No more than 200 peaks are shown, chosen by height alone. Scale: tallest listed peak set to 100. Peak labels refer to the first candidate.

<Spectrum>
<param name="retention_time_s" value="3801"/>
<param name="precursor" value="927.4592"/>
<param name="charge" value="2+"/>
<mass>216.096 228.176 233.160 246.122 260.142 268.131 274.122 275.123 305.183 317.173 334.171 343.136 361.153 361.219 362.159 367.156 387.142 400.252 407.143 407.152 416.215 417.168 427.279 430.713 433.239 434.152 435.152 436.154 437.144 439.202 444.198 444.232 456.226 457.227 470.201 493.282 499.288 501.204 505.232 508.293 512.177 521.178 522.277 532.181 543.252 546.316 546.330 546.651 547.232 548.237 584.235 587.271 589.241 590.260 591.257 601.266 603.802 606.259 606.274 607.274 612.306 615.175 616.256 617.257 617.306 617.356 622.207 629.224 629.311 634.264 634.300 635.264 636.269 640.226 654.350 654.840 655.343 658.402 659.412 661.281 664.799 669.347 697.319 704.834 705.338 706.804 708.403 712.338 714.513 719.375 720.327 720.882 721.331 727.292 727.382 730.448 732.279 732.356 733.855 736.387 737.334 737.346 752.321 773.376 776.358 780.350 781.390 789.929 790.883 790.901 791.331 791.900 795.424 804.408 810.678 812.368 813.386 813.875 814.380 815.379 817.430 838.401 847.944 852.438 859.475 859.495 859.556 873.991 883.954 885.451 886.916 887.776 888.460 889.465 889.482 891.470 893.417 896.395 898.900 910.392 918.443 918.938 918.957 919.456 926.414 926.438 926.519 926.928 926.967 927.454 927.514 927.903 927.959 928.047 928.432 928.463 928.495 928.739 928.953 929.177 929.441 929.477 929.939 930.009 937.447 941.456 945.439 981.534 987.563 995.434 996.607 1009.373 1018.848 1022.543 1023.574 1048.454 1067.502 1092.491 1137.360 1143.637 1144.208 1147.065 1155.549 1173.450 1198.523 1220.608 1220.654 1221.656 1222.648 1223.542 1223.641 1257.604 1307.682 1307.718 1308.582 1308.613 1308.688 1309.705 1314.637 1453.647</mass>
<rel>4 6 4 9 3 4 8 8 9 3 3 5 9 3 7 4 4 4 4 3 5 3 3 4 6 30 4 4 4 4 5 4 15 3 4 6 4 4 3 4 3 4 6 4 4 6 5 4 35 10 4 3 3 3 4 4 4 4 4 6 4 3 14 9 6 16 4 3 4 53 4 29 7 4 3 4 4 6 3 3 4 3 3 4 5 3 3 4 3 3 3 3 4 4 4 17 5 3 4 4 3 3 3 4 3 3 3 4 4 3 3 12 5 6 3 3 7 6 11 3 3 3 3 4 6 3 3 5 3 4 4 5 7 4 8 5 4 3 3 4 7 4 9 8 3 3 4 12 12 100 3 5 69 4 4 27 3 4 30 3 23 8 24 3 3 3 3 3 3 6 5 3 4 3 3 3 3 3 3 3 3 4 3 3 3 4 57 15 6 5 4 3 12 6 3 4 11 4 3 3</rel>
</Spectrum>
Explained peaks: 305.183 (y3 +TGK), 433.239 (y4 +Q), 546.330 (y5 +L), 617.356 (y6 +A), 730.448 (y7 +L), 859.475 (y8 +E), 1022.543 (y9 +Y), 1220.654 (y11 +PT), 1307.682 (y12 +S), 654.350 (y12²⁺), 790.901 (y14²⁺ +C(+57.02)L), 274.122 (b2 +C(+57.02)L), 434.152 (b3 +C(+57.02)), 547.232 (b4 +L), 634.264 (b5 +S), 995.434 (b8 +PTY), 1308.613 (b11 +ELA), 416.215 (y4-NH3), 616.256 (b5-H2O), 246.122 (a2), 606.274 (a5), 918.443 (parent-H2O²⁺), 918.957 (parent-NH3²⁺), 927.454 (parent²⁺), 361.153 (internal-C(+57.02)LS), 435.152 (b3 13C), 548.237 (b4 13C), 617.257 (b5-H2O 13C), 635.264 (b5 13C), 636.269 (b5 13C2), 918.938 (parent-H2O²⁺ 13C), 919.456 (parent-NH3²⁺ 13C), 927.959 (parent²⁺ 13C), 928.463 (parent²⁺ 13C2), 1221.656 (y11 13C)
Assignment: C(+57.02)LC(+57.02)LSPTYELALQTGK - 0.99
Precursor mass error: -1.3 ppm | Bond coverage: 11 of 15 | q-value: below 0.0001 | Termini: one end was not made by the enzyme | Order not fixed by the main ion series: C1-L2, P6-T7, T14-K16

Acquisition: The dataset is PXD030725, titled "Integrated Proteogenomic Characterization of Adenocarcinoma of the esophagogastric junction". Source species: Homo sapiens. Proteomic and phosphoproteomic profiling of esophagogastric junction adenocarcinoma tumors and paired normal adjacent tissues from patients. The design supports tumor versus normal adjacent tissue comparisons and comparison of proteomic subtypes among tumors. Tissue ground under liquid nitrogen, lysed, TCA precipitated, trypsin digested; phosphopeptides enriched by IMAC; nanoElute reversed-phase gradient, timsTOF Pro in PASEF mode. Conditions of this sample: material: esophagogastric junction tissue. Proteins were subjected to digestion with trypsin.